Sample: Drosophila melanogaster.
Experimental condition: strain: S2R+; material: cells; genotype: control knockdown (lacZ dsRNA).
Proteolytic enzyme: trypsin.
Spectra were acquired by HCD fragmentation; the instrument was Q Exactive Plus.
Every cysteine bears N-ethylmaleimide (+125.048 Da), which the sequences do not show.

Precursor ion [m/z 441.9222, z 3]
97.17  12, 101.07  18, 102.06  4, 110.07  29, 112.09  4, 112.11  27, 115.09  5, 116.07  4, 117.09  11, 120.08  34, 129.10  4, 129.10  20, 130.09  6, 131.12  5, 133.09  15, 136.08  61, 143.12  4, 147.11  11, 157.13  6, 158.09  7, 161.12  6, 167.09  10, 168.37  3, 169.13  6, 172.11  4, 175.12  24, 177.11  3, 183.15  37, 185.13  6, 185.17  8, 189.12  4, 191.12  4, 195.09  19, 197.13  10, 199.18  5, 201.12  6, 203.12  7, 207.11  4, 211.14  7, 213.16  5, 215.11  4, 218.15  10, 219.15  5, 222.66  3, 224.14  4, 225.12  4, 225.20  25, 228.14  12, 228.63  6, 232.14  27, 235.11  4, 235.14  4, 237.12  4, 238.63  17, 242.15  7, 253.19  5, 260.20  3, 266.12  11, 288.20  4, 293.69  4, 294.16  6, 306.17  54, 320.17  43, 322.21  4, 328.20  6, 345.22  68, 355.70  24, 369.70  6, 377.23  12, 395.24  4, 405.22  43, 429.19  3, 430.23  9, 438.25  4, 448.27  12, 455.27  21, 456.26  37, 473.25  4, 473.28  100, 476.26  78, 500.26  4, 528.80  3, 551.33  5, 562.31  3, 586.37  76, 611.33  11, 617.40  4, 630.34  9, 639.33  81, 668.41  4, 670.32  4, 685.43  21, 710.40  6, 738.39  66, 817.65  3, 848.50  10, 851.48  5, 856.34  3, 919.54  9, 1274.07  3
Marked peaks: y1 +R 175.12; y2 +G 232.14; y3 +L 345.22; y4 +Q 473.28; y5 +I 586.37; y5^2+ 293.69; y6 +V 685.43; y7 +Y 848.50; y8 +A 919.54; y9^2+ +H 528.80; b2 +[+26.0157]-AL 211.14; b4 +GH 405.22; b4^2+ 203.12; b5 +A 476.26; b5^2+ 238.63; b6 +Y 639.33; b6^2+ 320.17; b7 +V 738.39; b7^2+ 369.70; b8 +I 851.48; y1-17 158.09; y2-17 215.11; y3-17 328.20; y4-18 455.27; y4-17 456.26; y4-17^2+ 228.63; y6-17 668.41; a2 183.15; a4 377.23; a5 448.27; a6 611.33; a7 710.40; int(GH-28) 167.09; int(VI-28) 185.17; int(GH) 195.09; int(AY-28) 207.11; int(VI) 213.16; int(AY) 235.11; int(IQ) 242.15; int(GHA) 266.12; int(GHAY) 429.19; imm(Q) 101.07; imm(H) 110.07; imm(R-17) 112.09; imm(Y) 136.08
Top hit: [+26.0157]-ALGHAYVIQLGR
Probability: 85%
Calculated mass: 1322.7459 Da | Bond coverage: 10 of 11 | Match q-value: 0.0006 | Source protein: Exportin-1 (emb, Q9TVM2) | Residues the ladder does not order: A1-L2